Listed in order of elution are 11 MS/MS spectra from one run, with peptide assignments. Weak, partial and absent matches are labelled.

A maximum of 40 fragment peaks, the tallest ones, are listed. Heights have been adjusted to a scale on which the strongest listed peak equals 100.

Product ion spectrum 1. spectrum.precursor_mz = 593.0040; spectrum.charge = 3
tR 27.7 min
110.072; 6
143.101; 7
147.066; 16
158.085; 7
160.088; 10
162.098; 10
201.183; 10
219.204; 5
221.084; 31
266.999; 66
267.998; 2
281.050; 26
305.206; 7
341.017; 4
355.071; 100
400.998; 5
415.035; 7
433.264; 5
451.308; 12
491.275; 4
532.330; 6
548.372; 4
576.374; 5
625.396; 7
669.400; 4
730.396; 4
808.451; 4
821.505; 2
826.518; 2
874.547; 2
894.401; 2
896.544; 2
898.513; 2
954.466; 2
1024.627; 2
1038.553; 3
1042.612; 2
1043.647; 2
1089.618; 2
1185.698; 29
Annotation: -
Sequences that fit: no reliable match
Precursor neutral mass: 1775.990 Da

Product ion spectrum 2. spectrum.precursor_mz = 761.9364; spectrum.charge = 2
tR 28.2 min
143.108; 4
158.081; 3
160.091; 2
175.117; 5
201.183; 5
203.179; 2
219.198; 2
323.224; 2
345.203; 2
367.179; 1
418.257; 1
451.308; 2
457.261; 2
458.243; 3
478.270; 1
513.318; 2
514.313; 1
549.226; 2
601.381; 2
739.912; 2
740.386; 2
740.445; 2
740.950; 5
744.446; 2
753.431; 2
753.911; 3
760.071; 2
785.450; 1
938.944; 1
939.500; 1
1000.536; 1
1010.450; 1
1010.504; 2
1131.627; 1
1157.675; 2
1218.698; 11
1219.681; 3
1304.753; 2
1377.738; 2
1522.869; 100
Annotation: -
Sequences that fit: none found
Precursor neutral mass: 1521.858 Da

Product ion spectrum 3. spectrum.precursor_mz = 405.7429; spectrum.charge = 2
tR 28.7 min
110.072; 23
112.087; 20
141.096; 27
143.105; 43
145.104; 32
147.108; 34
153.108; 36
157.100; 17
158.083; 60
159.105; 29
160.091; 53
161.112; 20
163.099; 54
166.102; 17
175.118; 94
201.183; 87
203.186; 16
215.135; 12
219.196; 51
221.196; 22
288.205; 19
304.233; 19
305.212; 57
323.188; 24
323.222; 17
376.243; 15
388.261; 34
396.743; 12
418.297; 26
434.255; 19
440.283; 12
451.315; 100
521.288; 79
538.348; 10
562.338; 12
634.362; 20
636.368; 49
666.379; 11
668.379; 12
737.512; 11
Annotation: -
Sequences that fit: unidentified
Precursor neutral mass: 809.471 Da

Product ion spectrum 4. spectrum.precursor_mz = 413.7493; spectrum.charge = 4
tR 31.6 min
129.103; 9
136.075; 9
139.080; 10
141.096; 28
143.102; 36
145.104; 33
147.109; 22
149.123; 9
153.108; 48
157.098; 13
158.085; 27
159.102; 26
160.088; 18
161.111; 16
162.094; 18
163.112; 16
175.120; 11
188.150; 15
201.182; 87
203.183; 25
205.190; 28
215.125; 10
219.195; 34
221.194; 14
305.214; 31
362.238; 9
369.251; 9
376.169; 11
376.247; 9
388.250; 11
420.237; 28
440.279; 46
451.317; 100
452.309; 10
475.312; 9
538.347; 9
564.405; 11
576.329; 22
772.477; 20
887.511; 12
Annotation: -
Sequences that fit: no peptide assigned
Precursor neutral mass: 1650.968 Da

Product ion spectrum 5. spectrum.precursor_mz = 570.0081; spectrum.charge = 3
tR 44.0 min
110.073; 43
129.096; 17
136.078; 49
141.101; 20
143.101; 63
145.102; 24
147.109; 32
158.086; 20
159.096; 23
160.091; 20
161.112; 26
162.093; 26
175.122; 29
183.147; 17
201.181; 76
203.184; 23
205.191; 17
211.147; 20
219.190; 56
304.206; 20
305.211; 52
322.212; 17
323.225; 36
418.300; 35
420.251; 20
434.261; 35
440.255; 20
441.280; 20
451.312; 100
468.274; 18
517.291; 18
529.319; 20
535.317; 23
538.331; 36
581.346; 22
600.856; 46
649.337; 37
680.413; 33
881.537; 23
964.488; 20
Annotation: -
Sequences that fit: unknown
Precursor neutral mass: 1707.002 Da

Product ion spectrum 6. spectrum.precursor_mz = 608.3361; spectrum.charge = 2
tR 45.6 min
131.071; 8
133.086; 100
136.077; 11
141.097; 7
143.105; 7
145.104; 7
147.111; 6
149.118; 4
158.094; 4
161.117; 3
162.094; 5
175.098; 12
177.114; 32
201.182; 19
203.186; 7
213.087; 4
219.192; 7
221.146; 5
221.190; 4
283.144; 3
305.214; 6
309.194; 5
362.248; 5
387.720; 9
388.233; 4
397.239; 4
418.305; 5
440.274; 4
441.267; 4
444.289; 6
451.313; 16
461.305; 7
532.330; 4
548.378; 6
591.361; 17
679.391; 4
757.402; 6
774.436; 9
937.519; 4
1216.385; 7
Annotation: -
Sequences that fit: no confident match
Precursor neutral mass: 1214.658 Da

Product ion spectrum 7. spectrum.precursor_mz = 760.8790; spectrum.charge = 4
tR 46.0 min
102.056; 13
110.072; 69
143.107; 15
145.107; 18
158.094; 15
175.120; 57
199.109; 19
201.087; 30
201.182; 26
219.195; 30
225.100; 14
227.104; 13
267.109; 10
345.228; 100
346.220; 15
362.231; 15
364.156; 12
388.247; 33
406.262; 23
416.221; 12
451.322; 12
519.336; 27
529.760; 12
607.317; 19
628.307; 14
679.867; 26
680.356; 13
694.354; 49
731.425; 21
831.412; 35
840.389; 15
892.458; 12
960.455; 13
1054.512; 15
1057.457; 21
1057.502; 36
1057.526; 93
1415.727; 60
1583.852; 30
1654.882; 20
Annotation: -
Sequences that fit: no reliable match
Precursor neutral mass: 3039.487 Da

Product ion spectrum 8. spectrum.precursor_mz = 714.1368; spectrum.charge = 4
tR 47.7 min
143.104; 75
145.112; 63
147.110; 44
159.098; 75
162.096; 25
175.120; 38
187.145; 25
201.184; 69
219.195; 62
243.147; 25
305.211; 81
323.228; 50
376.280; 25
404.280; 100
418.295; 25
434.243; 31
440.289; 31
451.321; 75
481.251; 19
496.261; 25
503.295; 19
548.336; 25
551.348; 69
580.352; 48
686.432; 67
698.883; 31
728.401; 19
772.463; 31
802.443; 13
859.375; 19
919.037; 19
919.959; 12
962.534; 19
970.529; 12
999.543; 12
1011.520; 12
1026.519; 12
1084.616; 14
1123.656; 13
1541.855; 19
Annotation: -
Sequences that fit: unassigned
Precursor neutral mass: 2852.518 Da

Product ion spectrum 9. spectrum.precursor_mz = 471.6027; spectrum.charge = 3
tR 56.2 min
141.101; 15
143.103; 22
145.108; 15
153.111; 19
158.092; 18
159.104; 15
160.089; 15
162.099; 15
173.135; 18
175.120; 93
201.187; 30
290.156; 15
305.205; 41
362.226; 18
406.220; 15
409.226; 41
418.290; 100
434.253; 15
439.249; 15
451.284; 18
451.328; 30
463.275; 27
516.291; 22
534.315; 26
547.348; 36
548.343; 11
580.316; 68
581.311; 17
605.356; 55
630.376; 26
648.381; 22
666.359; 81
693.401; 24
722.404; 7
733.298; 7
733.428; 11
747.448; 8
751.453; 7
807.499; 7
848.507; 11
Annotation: 158.092 (y1-NH3), 175.120 (y1), 409.226 (y3), 418.290 (b1), 547.348 (b2), 630.376 (b3-H2O), 648.381 (b3), 666.359 (y6), 747.448 (b4)
Sequences that fit:
  [iTRAQ8plex]-LETVGSIFSR: 45%
Precursor neutral mass: 1411.786 Da

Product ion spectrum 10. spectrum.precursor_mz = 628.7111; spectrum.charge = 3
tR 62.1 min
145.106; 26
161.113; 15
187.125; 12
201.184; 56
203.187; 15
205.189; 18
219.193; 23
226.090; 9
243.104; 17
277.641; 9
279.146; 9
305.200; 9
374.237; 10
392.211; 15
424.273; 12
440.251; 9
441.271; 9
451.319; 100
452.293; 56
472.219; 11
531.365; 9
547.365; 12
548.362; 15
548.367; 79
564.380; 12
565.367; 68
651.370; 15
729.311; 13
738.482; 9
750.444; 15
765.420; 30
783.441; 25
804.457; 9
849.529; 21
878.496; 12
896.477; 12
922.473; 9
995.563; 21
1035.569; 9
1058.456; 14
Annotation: -
Sequences that fit: no peptide assigned
Precursor neutral mass: 1883.111 Da

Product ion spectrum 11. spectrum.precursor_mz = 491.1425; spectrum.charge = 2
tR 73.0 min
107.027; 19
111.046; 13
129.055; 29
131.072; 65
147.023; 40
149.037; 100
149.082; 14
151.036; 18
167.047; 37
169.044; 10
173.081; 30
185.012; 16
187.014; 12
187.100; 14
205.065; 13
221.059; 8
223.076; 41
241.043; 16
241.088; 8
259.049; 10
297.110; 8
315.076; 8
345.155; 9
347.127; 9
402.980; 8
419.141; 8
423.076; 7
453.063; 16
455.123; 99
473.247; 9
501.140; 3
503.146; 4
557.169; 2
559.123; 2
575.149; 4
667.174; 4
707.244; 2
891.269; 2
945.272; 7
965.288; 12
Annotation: -
Sequences that fit: no confident match
Precursor neutral mass: 980.270 Da

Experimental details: Sampled organism(s): Homo sapiens. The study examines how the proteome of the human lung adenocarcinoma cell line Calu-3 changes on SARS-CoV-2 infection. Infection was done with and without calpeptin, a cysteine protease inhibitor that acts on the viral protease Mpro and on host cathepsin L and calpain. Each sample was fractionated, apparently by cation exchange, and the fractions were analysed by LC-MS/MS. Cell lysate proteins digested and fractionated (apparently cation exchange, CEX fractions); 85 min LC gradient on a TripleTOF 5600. The sample: strain: Calu-3; material: cells. The peptides result from digestion with trypsin. What were the spectra measured on? TripleTOF 5600.